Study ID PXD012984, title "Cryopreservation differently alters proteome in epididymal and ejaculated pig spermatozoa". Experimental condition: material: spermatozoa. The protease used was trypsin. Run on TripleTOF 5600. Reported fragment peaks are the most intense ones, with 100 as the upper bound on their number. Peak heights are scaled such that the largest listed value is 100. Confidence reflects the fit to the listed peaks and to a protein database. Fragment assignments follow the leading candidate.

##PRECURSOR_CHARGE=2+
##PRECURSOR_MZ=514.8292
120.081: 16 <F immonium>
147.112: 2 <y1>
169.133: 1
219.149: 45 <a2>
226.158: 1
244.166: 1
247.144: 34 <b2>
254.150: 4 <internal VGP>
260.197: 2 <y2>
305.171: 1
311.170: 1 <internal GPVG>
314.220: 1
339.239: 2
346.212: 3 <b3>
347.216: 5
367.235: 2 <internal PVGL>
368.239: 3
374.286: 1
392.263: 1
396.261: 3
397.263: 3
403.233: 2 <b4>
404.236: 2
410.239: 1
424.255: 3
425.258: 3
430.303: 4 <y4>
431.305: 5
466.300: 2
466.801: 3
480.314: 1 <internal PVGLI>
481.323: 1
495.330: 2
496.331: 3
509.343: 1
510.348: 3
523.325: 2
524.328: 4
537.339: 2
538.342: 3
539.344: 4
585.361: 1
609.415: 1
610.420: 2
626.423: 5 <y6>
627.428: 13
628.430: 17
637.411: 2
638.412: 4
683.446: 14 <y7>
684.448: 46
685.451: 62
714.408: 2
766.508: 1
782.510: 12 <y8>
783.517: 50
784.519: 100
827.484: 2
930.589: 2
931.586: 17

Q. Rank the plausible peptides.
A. VFVGPVGLIK
Confidence: near certain, 99%
Other candidates: none